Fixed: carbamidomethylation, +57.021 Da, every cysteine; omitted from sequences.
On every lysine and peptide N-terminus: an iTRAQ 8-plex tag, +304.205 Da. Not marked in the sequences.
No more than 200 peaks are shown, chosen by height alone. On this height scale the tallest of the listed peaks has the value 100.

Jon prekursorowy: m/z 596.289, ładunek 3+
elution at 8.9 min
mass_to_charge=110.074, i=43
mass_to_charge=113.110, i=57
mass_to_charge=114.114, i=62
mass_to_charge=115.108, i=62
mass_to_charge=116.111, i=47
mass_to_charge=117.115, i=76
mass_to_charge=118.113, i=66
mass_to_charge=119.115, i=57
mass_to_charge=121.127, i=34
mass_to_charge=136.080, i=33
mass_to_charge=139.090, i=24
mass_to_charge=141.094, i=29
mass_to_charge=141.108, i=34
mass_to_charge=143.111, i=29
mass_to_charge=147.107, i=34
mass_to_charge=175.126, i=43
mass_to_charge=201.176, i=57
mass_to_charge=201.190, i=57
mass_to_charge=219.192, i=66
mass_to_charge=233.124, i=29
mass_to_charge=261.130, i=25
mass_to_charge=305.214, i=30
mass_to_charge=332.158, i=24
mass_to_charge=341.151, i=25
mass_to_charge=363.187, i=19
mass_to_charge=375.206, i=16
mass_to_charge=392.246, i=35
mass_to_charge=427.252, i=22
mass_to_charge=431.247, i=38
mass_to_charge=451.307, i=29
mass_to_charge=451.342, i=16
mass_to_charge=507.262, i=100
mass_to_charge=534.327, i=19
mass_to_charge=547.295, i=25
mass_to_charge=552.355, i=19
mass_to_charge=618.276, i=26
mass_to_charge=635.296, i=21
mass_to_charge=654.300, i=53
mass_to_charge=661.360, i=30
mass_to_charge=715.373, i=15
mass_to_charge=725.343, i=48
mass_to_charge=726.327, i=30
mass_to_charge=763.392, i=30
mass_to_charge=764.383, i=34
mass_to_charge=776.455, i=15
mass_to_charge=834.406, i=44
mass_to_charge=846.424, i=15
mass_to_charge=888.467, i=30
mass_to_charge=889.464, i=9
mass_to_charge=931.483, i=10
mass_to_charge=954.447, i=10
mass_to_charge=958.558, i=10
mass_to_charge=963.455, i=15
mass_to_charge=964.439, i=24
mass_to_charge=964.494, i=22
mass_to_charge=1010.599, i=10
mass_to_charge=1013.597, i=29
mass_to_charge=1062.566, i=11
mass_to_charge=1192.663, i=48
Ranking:
1. SDM[Oxidation]AVEAGAPYAER [99%]
PTMs: oxidation on M3
Calculated mass: 1785.8510 Da
Cleavages seen: 7 of 13
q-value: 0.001
Observed mass: 1785.845 Da
Ions assigned: 375.206 is y3 | 834.406 is y8 | 963.455 is y9 | 392.246 is b1 | 507.262 is b2 | 654.300 is b3 | 725.343 is b4 | 618.276 is y5-NH3 | 332.158 is int. APY | 305.214 is whole tag | 113.110 is reporter ion | 114.114 is reporter ion | 115.108 is reporter ion | 116.111 is reporter ion | 117.115 is reporter ion | 118.113 is reporter ion | 119.115 is reporter ion

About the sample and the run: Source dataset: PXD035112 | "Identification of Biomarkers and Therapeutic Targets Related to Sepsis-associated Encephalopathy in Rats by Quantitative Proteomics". organism=Rattus norvegicus. The study looks for brain proteins altered in sepsis-associated encephalopathy in a rat model. Rats got cecal ligation and puncture (CLP) or sham surgery, whole brains were taken 24 h later, and pooled brain lysates from both groups were compared by isobaric-labelled quantitative proteomics. Experimental condition: strain: Sprague-Dawley; material: whole brain tissue; time: 24 h after surgery; mixed groups: cecal ligation and puncture sepsis and sham surgery. Digest: trypsin. Mass spectrometer used: TripleTOF 5600.